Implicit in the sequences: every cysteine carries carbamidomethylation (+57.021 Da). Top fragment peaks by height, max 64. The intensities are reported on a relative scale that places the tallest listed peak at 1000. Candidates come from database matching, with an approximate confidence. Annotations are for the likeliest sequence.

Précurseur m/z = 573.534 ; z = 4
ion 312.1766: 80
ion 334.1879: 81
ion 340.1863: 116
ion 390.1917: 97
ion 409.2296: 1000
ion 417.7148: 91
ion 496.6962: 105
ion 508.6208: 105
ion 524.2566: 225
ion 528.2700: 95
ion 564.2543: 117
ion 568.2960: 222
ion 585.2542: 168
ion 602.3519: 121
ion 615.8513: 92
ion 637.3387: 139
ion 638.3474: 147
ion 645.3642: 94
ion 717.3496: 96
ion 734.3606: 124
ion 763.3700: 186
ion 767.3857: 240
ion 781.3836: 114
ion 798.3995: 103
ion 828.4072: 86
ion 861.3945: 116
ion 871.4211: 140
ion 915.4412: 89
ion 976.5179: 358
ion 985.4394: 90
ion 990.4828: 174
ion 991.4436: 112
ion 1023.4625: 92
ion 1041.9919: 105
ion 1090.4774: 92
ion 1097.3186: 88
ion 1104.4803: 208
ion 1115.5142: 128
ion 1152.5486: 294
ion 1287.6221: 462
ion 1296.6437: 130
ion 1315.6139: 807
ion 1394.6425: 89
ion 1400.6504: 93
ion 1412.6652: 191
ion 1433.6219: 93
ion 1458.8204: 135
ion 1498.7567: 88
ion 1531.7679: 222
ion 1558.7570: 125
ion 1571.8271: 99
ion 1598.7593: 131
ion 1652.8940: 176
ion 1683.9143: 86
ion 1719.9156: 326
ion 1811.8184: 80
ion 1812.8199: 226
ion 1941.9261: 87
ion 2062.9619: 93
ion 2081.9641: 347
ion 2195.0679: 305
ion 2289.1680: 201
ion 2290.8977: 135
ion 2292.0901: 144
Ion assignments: 312.1766 (y2) | 409.2296 (y3) | 524.2566 (y4) | 637.3387 (y5) | 976.5179 (y8) | 568.2960 (b5) | 1152.5486 (b9) | 1315.6139 (b10) | 1412.6652 (b11) | 763.3700 (b12²⁺) | 990.4828 (b16²⁺) | 1558.7570 (y12-H2O) | 417.7148 (b7-H2O²⁺) | 1394.6425 (b11-H2O) | 340.1863 (internal-PIE) | 585.2542 (internal-FHHY)
Match: [-18.0106]-ELTELFHHYYPIEIDPHR
Certainty: weak, 55%
Other candidates: other (weak, 45%)

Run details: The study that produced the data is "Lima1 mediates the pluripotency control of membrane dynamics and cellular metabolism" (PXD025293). organism=Mus musculus. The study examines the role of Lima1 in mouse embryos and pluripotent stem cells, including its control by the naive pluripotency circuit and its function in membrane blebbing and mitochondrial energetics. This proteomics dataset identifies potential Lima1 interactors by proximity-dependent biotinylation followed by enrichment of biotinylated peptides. Conditions of this sample: treatment: proximity-dependent biotinylation of Lima1 interactors; extract: anti-biotin antibody enrichment of biotinylated peptides. Enzyme used for proteolysis: trypsin. Recorded on timsTOF Pro. Note that fragments of known charge are reported as if singly charged.